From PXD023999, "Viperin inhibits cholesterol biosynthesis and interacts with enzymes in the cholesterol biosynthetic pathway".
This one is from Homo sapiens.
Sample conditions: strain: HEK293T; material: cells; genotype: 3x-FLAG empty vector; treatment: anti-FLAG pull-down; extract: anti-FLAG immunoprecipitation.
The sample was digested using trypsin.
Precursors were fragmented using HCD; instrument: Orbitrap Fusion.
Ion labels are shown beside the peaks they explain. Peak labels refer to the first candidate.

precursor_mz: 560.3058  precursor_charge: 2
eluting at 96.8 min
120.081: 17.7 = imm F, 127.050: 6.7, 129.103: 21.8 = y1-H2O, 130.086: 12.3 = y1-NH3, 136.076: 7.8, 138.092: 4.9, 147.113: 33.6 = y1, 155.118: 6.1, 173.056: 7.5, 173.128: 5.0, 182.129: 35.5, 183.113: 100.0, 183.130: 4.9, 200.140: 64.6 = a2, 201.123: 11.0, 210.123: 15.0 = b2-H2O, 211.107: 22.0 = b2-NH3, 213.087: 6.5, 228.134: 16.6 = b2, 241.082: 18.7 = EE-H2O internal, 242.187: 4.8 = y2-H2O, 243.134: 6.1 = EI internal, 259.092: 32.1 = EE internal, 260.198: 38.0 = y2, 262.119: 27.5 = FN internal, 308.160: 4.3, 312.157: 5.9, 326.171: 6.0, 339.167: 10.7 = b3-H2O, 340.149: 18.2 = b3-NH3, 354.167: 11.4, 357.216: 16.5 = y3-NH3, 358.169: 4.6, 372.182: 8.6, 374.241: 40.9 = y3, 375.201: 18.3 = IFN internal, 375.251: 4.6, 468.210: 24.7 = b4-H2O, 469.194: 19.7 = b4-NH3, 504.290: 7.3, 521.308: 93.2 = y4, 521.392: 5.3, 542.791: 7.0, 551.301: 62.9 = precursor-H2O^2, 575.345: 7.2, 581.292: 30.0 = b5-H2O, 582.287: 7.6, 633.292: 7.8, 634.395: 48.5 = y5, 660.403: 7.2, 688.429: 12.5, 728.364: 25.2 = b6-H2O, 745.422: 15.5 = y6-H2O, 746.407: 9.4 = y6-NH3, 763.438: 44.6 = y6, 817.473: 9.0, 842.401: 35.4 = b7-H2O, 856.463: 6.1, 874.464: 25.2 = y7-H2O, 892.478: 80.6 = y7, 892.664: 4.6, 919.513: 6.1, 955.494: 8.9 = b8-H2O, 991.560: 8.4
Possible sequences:
1. QVEEIFNLK: firm, 99%
Modified residues: none | Chemical formula: C51H82N12O16 | Precursor error: -0.1 ppm | Share of listed intensity explained: 74% | Bond coverage: 7 of 8 | Source protein: General transcription factor II-I (GTF2I, P78347) | Residues: 574-582 | Species: Homo sapiens | Neutral mass: 1118.597 Da | Order not fixed by the main ion series: Q1-V2